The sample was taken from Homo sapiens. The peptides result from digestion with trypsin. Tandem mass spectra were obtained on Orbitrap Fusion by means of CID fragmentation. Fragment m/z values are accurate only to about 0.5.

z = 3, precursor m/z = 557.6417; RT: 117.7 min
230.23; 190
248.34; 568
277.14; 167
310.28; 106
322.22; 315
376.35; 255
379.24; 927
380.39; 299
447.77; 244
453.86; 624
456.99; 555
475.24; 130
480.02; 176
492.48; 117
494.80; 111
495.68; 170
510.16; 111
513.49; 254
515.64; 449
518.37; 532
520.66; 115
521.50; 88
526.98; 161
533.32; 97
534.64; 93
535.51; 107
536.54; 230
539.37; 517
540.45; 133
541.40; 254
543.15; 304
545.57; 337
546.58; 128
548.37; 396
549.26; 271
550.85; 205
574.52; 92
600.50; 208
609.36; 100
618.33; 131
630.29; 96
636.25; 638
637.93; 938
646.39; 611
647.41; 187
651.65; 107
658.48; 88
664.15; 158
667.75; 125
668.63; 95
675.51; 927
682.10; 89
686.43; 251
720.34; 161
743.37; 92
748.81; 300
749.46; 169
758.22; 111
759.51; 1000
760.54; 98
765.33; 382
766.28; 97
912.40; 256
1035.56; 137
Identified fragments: 759.51 b5 | 637.93 b9-H2O++ | 379.24 y3 | 675.51 b10++ | 636.25 y5 | 453.86 b6++ | 646.39 b4 | 456.99 y7++ | 518.37 b7++ | 765.33 y6 | 322.22 y2 | 748.81 b11++ | 380.39 y3 iso1 | 912.40 y7 | 513.49 y8++ | 647.41 b4 iso1 | 1035.56 b7 | 618.33 y5-H2O or a4 | 760.54 b5 iso1 | 766.28 y6 iso1
First choice: [TMT6plex]-FPTAIFESK[Acetyl]GFR, very high
Elemental formula: C77[13C]4H120N17[15N]O20
Cleavages seen: 7 of 11
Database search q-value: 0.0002
Protein: Histone-lysine N-methyltransferase NSD3 (NSD3, Q9BZ95)
Protein positions: 782-793
Measured neutral mass: 1669.903 Da